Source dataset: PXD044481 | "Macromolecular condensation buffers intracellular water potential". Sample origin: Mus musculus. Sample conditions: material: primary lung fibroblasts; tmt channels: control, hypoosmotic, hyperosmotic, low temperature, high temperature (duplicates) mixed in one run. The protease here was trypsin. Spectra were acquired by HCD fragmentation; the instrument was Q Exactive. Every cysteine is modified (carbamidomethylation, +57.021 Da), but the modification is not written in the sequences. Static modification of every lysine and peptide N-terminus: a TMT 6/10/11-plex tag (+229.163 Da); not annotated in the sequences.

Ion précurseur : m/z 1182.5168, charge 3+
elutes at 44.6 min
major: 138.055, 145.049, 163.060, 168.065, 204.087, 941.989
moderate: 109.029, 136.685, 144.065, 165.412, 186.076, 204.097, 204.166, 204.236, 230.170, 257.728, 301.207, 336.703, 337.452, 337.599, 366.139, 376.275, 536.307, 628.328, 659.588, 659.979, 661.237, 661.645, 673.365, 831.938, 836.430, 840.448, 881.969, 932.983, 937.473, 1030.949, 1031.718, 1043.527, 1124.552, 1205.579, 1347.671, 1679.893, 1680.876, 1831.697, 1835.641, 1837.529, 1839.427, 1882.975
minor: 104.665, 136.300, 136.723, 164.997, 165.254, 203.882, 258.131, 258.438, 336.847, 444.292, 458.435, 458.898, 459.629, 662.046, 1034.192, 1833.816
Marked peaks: {"138.055": "HexNAc fragment oxonium", "144.065": "HexNAc fragment oxonium", "168.065": "HexNAc-2H2O oxonium", "186.076": "HexNAc-H2O oxonium", "204.087": "HexNAc oxonium", "230.170": "intact tag", "301.207": "b1", "366.139": "HexHexNAc oxonium", "376.275": "y1", "536.307": "y2", "628.328": "Y1^3", "673.365": "y3", "836.430": "y4", "840.448": "Y0^2", "937.473": "y5", "941.989": "Y1^2", "1043.527": "Y2^2", "1124.552": "Y3^2", "1205.579": "Y4^2", "1679.893": "Y0", "1882.975": "Y1"}
Rank 1: ASQN[Glycan:HexNAc2Hex9]ITYHCK with an M+1 precursor
Estimated probability: 90%
Modified residues: an N-glycan of composition HexNAc2Hex9 on N4 | Formula: C137[13C]8H236N20[15N]2O76S | Intensity explained: 58% | Cleavages seen: 6 of 9 | Order not fixed by the main ion series: S2-I5